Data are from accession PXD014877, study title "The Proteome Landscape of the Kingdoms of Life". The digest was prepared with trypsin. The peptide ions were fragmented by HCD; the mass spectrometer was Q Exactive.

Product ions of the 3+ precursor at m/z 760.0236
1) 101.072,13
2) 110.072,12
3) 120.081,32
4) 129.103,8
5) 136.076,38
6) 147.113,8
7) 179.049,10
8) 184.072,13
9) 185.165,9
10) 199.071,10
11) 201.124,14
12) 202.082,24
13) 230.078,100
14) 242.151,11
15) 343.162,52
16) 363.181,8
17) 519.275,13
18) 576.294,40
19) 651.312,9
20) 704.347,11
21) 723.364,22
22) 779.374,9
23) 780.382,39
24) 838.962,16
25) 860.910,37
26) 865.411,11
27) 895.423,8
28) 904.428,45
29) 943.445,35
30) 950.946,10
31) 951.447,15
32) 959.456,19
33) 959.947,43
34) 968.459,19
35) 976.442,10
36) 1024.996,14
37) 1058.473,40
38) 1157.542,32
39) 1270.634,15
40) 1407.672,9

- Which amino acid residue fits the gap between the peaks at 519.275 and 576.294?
  The gap amounts to 57.019; the matching residue is glycine (G) at residue mass 57.021.

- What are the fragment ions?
  363.181 [y3 +MGR]; 519.275 [y5 +GV]; 576.294 [y6 +G]; 723.364 [y7 +F]; 780.382 [y8 +G]; 943.445 [y9 +Y]; 1058.473 [y10 +D]; 1157.542 [y11 +V]; 1270.634 [y12 +L]; 1407.672 [y13 +H]; 704.347 [y13²⁺]; 860.910 [y16²⁺ +PTD]; 904.428 [y17²⁺ +S]; 968.459 [y18²⁺ +Q]; 1024.996 [y19²⁺ +I]; 230.078 [b2 +ND]; 343.162 [b3 +I]; 895.423 [y17-H2O²⁺]; 959.456 [y18-H2O²⁺]; 959.947 [y18-NH3²⁺]; 202.082 [a2]; 242.151 [int. IQ]; 101.072 [immonium Q]; 110.072 [immonium H]; 120.081 [immonium F]; 136.076 [immonium Y]

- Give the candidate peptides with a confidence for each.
  NDIQSPTDHLVDYGFGGVMGR (99%)

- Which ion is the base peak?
  Peak m/z 230.078 -> b2: the first 2 residues (ND), charge 1+.